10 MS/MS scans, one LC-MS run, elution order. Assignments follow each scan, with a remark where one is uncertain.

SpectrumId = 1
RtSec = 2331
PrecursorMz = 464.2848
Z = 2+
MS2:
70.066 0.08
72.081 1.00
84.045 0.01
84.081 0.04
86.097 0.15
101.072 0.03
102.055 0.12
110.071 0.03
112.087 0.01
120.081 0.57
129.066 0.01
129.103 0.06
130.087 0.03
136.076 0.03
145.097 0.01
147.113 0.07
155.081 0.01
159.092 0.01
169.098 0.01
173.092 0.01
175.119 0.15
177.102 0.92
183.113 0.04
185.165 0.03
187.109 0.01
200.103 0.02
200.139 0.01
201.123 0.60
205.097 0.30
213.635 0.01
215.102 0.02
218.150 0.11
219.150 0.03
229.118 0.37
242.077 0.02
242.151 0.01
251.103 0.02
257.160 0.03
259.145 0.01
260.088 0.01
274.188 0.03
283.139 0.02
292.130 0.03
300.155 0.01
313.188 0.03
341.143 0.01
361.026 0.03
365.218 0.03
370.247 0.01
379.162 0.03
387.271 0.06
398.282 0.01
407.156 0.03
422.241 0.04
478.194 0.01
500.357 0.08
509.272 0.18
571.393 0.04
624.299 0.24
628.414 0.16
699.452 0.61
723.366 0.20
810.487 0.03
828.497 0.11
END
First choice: VEAGALLVR
P(correct): 0.99
PTMs: none
Precursor neutral mass: 926.555 Da
Annotated peaks:
imm V 72.081
y7 699.452
a2 201.123
b2 229.118
y6 628.414
y1 175.119
imm L/I 86.097
imm E 102.055
y8 828.497
y4 500.357
y3 387.271
y5 571.393
int AGAL 313.188
y2 274.188
y2-NH3 257.160
int AG-CO 101.072
y8-H2O 810.487
int AGA 200.103
b3 300.155
int GAL 242.151
y3-NH3 370.247
imm R-NH3 112.087
imm E-H2O 84.045
int AG 129.066
Probably mixed in: GFVDSGFAK/2 at m/z 464.23, with y1 147.113, b2 205.097, y2 218.150, y3 365.218, y4 422.241, y5 509.272, y6 624.299, y7 723.366

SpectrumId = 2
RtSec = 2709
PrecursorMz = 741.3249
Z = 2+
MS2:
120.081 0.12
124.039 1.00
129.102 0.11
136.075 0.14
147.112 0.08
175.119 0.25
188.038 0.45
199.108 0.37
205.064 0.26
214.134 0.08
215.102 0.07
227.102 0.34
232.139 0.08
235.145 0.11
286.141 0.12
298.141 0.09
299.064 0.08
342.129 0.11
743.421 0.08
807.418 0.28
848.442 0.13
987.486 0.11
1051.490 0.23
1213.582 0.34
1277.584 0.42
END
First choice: GM(ox)PEDEAM(ox)AMIVR
P(correct): 0.50
Also possible: GM(ox)PEDEAMAM(ox)IVR (0.35)
Same sequence; the site is what is uncertain.
Precursor neutral mass: 1480.635 Da
Annotated peaks, taking the likeliest candidate:
y11 1277.584
y11-CH4SO 1213.582
y7 807.418
b2 205.064
y1 175.119
y9 1051.490
int PED 342.129
y9-CH4SO 987.486
y7-CH4SO 743.421

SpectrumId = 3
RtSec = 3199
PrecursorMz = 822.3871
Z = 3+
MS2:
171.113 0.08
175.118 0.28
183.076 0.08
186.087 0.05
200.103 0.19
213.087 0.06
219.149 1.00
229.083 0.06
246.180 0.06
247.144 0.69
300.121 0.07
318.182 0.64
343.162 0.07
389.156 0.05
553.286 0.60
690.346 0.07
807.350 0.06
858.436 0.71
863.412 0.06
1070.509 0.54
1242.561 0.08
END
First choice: FVAVGDSFTEGIGDPDPAHPGSHR
P(correct): 0.90
PTMs: none
Precursor neutral mass: 2464.139 Da
Annotated peaks:
a2 219.149
y8 858.436
b2 247.144
b3 318.182
y5 553.286
y10 1070.509
y1 175.118
int VA 171.113
y12 1242.561
y6 690.346
int AVGD 343.162
int DP 213.087

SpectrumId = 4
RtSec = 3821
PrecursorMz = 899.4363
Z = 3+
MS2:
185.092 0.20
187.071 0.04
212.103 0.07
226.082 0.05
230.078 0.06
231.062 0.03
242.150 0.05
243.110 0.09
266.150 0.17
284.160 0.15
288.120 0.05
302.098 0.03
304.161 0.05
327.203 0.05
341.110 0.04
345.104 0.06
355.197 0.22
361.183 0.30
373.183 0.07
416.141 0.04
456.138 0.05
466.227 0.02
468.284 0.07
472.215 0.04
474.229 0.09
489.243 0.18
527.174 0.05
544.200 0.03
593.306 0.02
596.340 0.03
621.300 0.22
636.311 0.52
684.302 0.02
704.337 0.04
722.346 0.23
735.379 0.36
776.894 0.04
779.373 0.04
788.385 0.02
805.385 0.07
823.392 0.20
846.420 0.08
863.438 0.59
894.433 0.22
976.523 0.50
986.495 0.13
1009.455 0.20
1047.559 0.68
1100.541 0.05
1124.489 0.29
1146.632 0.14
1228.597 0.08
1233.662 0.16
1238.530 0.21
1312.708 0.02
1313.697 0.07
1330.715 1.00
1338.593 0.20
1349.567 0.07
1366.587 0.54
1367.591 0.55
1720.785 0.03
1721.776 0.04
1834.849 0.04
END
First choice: RSETFTTADDNQPSVAIQVFQGER
P(correct): 0.99
PTMs: none
Precursor neutral mass: 2695.287 Da
Annotated peaks:
y12 1330.715
y9 1047.559
y7 863.438
b12 M+1 1367.591
b12 1366.587
y5 636.311
y8 976.523
y6 735.379
y3 361.183
b10 1124.489
b6 722.346
int PSVA 355.197
b8 894.433
b5 621.300
b11 1238.530
b9 1009.455
a12 1338.593
int PS 185.092
b7 823.392
y4 489.243
int PSV-H2O 266.150
y11 1233.662
int PSV 284.160
y10 1146.632
int NQ 243.110
b4 474.229
b3 373.183
y12-NH3 1313.697
b7-H2O 805.385
int PSVAI 468.284
b12-NH3 1349.567
int DDN 345.104
int DN 230.078
int TAD 288.120
y2 304.161
int IQ 242.150
int ADDN 416.141
int AD 187.071
b6-H2O 704.337
b16 M+1 1721.776
y4-NH3 472.215
int DD 231.062
int PSVAIQ 596.340
int ADD 302.098
b16 1720.785
y12-H2O 1312.708
a5 593.306

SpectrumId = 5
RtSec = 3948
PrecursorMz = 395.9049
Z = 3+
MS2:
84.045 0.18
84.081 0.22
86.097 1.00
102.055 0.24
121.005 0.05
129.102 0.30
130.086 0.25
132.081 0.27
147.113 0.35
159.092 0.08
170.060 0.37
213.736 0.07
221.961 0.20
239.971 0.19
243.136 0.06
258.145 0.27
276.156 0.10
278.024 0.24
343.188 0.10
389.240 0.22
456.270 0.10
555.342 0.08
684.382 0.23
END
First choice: WRLVEILEK
P(correct): 0.99
PTMs: none
Precursor neutral mass: 1184.693 Da
Annotated peaks:
imm L/I 86.097
y1 147.113
y1-H2O 129.102
y2-H2O 258.145
y1-NH3 130.086
imm E 102.055
b5 684.382
imm K-NH3 84.081
y3 389.240
imm E-H2O 84.045
b2 343.188
b3 456.270
y2 276.156
imm W 159.092
b4 555.342
int EI 243.136

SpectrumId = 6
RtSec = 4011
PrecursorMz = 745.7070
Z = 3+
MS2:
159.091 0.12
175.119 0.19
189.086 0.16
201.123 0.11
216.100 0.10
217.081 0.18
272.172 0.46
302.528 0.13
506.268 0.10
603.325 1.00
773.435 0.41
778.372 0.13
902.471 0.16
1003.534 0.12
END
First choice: SEDPIHVGPVSNTEGLPSFPR
P(correct): 0.90
PTMs: none
Precursor neutral mass: 2234.099 Da
Annotated peaks:
y5 603.325
y2 272.172
y7 773.435
y1 175.119
b2 217.081
a2 189.086
y8 902.471
b7 778.372
y9 1003.534
y4 506.268
int NT 216.100

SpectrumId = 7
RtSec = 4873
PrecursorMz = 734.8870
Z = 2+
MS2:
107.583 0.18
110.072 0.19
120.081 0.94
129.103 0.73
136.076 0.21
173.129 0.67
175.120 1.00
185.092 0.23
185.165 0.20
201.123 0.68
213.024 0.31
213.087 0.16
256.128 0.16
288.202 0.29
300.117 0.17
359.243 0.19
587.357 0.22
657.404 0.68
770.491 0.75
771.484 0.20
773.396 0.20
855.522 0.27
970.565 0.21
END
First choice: SPDSIDPAVLDALR
P(correct): 0.90
PTMs: none
Precursor neutral mass: 1467.759 Da
Annotated peaks:
y1 175.120
y2 288.202
b2 185.092
y5 587.357
y3 359.243
b3 300.117

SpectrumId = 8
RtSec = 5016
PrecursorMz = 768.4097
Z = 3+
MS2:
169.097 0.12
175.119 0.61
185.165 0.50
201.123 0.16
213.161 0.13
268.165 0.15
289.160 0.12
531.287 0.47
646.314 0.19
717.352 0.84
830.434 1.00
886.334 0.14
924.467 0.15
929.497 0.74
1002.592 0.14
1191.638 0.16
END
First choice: FEFHKGPIFASIVLADEINR
P(correct): 0.90
PTMs: none
Precursor neutral mass: 2302.207 Da
Annotated peaks:
y7 830.434
y6 717.352
y8 929.497
y1 175.119
int IV-CO 185.165
y4 531.287
y5 646.314
int SI 201.123
int GPI 268.165
int IV 213.161
y2 289.160

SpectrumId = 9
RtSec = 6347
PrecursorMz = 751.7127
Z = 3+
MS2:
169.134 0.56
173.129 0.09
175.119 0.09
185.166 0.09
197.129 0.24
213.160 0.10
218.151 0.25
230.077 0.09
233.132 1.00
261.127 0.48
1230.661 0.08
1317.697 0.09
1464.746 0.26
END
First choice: M(ox)LSLDNVFSIDELREWAAK
P(correct): 0.90
PTMs: oxidation on M1
Precursor neutral mass: 2252.116 Da
Annotated peaks:
a2 233.132
b2 261.127
y12 1464.746
y2 218.151
b2-CH4SO 197.129
int DN 230.077
y11 1317.697
y10 1230.661

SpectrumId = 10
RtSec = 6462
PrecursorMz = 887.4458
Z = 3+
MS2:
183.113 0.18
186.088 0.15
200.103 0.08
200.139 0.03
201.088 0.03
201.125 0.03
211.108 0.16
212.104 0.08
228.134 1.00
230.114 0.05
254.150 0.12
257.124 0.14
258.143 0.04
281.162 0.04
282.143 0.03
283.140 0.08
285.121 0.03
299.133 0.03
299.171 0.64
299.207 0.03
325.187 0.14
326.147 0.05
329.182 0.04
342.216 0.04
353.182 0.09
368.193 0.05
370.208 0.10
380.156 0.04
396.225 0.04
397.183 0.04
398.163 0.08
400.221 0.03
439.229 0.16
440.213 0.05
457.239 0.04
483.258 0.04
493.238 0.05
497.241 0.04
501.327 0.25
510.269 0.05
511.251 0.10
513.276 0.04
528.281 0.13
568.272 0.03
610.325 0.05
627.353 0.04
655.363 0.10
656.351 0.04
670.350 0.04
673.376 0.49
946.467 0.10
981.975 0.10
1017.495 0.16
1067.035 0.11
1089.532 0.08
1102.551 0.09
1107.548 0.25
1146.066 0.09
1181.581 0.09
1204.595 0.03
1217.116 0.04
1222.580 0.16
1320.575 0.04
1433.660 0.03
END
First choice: LNAASAVAAGAAELLDDATFDGDAVRR
P(correct): 0.90
PTMs: none
Precursor neutral mass: 2659.316 Da
Annotated peaks:
b2 228.134
b3 299.171
y6 673.376
y10 1107.548
y4 501.327
b5-H2O 439.229
b2-NH3 211.108
y20^2+ 1017.495
y11 1222.580
int NA 186.088
int NAA 257.124
b6 528.281
y21^2+ 1067.035
y19^2+ 981.975
y6-H2O 655.363
b6-NH3 511.251
b4 370.208
y18^2+ 946.467
y22^2+ 1102.551
y24^2+ 1181.581
y23^2+ 1146.066
b4-NH3 353.182
int AAG 200.103
int AAS-H2O 212.104
y10-H2O 1089.532
b7-NH3 610.325
int AAS 230.114
b6-H2O 510.269
b5-NH3 440.213
b5 457.239
y6-NH3 656.351
a4 342.216
y25^2+ 1217.116
int ASAV 329.182
int SAV 258.143
y12-NH3 1320.575
b7 627.353
b3-H2O 281.162
y13-NH3 1433.660
a2 200.139
int AE 201.088
b3-NH3 282.143

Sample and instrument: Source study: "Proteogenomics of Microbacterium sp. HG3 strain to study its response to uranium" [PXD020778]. Source species: Microbacterium sp. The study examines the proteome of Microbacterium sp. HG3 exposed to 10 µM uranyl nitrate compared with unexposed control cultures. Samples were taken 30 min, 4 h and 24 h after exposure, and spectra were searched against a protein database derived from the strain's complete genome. Sample conditions: strain: HG3. The peptides result from digestion with trypsin. Instrument | Q Exactive HF.